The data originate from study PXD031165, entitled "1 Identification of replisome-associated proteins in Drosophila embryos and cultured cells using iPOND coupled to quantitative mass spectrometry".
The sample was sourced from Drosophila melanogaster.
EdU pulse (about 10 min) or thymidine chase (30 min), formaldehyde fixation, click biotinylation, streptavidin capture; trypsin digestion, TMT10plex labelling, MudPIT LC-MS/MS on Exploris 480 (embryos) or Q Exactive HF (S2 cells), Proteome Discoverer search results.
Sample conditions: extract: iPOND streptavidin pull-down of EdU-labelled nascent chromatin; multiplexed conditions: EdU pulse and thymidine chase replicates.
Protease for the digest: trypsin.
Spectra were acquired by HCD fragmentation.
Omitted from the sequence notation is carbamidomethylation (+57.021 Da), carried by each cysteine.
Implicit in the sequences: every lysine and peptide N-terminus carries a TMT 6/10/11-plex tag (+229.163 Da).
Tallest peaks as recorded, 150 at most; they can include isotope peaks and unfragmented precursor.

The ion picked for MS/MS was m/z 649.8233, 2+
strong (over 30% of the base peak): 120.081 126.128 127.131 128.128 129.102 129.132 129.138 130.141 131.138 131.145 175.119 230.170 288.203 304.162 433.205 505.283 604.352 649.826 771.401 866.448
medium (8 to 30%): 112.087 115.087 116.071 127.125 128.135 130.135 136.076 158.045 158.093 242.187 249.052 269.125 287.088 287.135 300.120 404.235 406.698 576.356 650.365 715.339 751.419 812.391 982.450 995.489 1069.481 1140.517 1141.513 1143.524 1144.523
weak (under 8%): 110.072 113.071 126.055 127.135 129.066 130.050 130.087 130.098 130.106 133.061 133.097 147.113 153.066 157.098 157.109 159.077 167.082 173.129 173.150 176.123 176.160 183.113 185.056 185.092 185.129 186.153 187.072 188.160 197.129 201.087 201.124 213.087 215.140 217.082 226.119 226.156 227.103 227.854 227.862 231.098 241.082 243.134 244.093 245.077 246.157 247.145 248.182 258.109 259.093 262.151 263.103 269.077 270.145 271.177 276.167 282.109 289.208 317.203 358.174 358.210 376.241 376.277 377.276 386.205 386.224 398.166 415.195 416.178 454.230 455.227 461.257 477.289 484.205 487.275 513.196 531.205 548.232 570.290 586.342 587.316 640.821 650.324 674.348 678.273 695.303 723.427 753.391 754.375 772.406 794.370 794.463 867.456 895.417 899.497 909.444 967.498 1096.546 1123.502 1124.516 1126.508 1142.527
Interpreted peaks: 175.12 [y1] | 304.16 [y2] | 433.21 [y3] | 548.23 [y4] | 695.30 [y5] | 794.37 [y6] | 895.42 [y7] | 982.45 [y8] | 317.20 [b1] | 404.24 [b2] | 505.28 [b3] | 604.35 [b4] | 751.42 [b5] | 866.45 [b6] | 995.49 [b7] | 157.11 [y1-H2O] | 158.09 [y1-NH3] | 287.14 [y2-NH3] | 415.20 [y3-H2O] | 416.18 [y3-NH3] | 531.21 [y4-NH3] | 678.27 [y5-NH3] | 386.22 [b2-H2O] | 487.28 [b3-H2O] | 586.34 [b4-H2O] | 376.24 [a2] | 477.29 [a3] | 576.36 [a4] | 723.43 [a5] | 967.50 [a7] | 640.82 [prec-H2O^2] | 649.83 [prec^2] | 112.09 [imm. R-NH3] | 120.08 [imm. F] | 230.17 [cleaved tag] | 126.13 [reporter ion] | 127.13 [reporter ion] | 127.13 [reporter ion] | 127.14 [reporter ion] | 128.13 [reporter ion] | 128.14 [reporter ion] | 129.13 [reporter ion] | 129.14 [reporter ion] | 130.14 [reporter ion] | 130.14 [reporter ion] | 131.14 [reporter ion] | 131.15 [reporter ion] | 176.12 [y1 iso1] | 650.32 [prec^2 iso1] | 867.46 [b6 iso1]
Candidate: SSTVFDEER
Match confidence: firm, 99%
PTMs: only the fixed ones; Calculated mass: 1297.6353 Da; Precursor error: -2.5 ppm; Protein match: Unconventional myosin ID (Myo31DF, Q23978); Residues: 592-600